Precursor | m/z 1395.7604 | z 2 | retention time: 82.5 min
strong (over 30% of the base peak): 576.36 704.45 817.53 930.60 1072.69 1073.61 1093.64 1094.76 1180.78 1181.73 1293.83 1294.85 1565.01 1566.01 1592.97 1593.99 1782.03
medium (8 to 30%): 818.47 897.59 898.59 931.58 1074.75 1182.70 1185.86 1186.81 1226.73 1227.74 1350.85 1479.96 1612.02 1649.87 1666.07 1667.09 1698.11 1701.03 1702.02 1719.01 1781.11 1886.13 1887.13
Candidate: DVLIVEDIIDTGLTLSYLLQNLSSR
Chance of being right: 0.90
Modified residues: none | Formula: C124H208N30O42 | Error: +0.0 ppm | Share of listed intensity explained: 65% | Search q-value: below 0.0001 | Source protein: Hypoxanthine phosphoribosyltransferase (H641_05175, U1GFA0) | Neutral mass: 2789.506 Da | Order not shown by the fragments: D1-I8, G12-T14, N21-R25
Peaks accounted for:
1180.78	y10
1181.73	y10 isotope
930.60	y8
1593.99	b15-18 isotope
1592.97	b15-18
1093.64	y9
817.53	y7
576.36	y5
1094.76	y9 isotope
1566.01	y14 isotope
704.45	y6
1293.83	y11
1294.85	y11 isotope
1565.01	y14
897.59	b8
1666.07	y15
931.58	y8 isotope
818.47	y7 isotope
1698.11	b16
1226.73	b11
1667.09	y15 isotope
1479.96	b14-18
898.59	b8 isotope
1781.11	y16

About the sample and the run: The sample was sourced from Cutibacterium granulosum DSM 20700. Proteins were digested with trypsin. Instrument = Orbitrap Fusion Lumos; fragmentation = CID. Expect fragment mass errors of up to 0.5 m/z.